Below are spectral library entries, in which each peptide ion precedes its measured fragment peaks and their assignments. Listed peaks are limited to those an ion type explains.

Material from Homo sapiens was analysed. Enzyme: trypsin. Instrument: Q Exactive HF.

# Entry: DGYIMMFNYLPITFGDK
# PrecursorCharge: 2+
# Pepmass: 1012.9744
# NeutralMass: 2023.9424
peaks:
- 147.112|7 <y1>
- 183.149|10 <internal LP-28>
- 211.144|10 <internal LP>
- 245.132|4 <internal IM>
- 262.116|3 <internal FN>
- 263.088|4 <internal MM>
- 278.113|3 <internal NY>
- 294.180|6 <internal PIT-18>
- 308.124|7 <a3>
- 312.192|8 <internal PIT>
- 319.159|14 <y3>
- 334.175|6 <internal GYI>
- 336.118|71 <b3>
- 425.178|10 <internal FNY>
- 449.202|24 <b4>
- 466.229|19 <y4>
- 567.276|43 <y5>
- 580.243|11 <b5>
- 631.309|11 <internal PITFGD>
- 759.401|4 <y7-18>
- 777.413|100 <y7>
- 890.496|25 <y8>
- 1053.554|11 <y9>
- 1167.599|15 <y10>
- 1314.662|18 <y11>
- 1445.724|16 <y12>
END
How sure: 0.99

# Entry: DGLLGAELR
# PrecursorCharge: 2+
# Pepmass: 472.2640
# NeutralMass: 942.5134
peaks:
- 145.060|23 <a2>
- 158.092|6 <y1-17>
- 173.055|100 <b2>
- 175.119|37 <y1>
- 215.138|16 <internal EL-28>
- 243.133|6 <internal EL>
- 258.143|7 <a3>
- 271.177|9 <y2-17>
- 286.142|17 <b3>
- 288.203|7 <y2>
- 527.289|7 <b6>
- 545.305|87 <y5>
- 658.386|70 <y6>
- 771.470|40 <y7>
END
How sure: 0.99